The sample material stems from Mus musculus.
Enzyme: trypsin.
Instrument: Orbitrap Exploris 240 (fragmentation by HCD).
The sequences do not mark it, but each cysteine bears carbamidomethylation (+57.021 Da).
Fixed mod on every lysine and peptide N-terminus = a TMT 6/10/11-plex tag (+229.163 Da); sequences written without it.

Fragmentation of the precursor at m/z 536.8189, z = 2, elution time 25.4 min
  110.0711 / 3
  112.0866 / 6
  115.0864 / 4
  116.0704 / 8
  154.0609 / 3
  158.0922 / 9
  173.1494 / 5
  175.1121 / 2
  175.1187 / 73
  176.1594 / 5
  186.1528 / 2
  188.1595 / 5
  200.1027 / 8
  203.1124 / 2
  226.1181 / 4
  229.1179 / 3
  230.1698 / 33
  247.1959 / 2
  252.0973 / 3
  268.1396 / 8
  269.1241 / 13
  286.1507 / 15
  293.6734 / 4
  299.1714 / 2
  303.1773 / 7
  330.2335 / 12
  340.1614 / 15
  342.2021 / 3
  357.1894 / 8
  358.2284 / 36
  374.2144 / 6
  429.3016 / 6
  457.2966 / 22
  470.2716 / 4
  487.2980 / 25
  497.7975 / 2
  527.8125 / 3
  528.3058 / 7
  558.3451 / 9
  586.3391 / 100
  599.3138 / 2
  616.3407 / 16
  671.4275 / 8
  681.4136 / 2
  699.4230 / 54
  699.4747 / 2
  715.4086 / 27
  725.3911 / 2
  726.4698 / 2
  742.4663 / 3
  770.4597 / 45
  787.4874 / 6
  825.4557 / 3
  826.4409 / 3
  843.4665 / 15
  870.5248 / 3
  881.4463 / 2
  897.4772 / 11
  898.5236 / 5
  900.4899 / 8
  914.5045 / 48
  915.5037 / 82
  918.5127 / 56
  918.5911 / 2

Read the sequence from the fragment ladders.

From precursor m/z 536.8189 and charge 2+, the neutral mass comes to 1071.623 Da.

Take water plus a proton (19.018) as the start and read the y series from the C-terminus:
y1 175.1187: +156.1009 = R
y2 303.1773: +128.0586 = Q
y3 374.2144: +71.0371 = A
y4 487.2980: +113.0836 = L/I
y5 616.3407: +129.0427 = E
y6 715.4086: +99.0679 = V
Subtract the last y ion from the whole peptide (MH+): 357.22 = Q with the terminal +229.16

In the b series, reading runs from the N-terminus and begins at a proton (1.007):
b1 358.2284: +357.2211 = Q with the terminal +229.16
b2 457.2966: +99.0682 = V
b3 586.3391: +129.0425 = E
b4 699.4230: +113.0839 = L/I
b5 770.4597: +71.0367 = A
b6 898.5236: +128.0639 = Q
The whole peptide (MH+ - H2O) lies 156.10 above the last b ion, matching R

Match: QVEIAQR, calculated mass 1071.624 Da. Caveat: nothing in these steps tells L from I.

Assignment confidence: 99%
Labelled peaks: 175.1187 -> y1; 303.1773 -> y2; 374.2144 -> y3; 487.2980 -> y4; 616.3407 -> y5; 715.4086 -> y6; 358.2284 -> b1; 457.2966 -> b2; 586.3391 -> b3; 699.4230 -> b4; 770.4597 -> b5; 898.5236 -> b6; 158.0922 -> y1-NH3; 286.1507 -> y2-NH3; 357.1894 -> y3-NH3; 470.2716 -> y4-NH3; 599.3138 -> y5-NH3; 681.4136 -> b4-H2O; 330.2335 -> a1; 429.3016 -> a2; 558.3451 -> a3; 671.4275 -> a4; 742.4663 -> a5; 870.5248 -> a6; 527.8125 -> precursor-H2O++; 528.3058 -> precursor-NH3++; 200.1027 -> internal AQ; 229.1179 -> internal VE; 342.2021 -> internal VEI; 112.0866 -> imm R-NH3; 230.1698 -> cleaved tag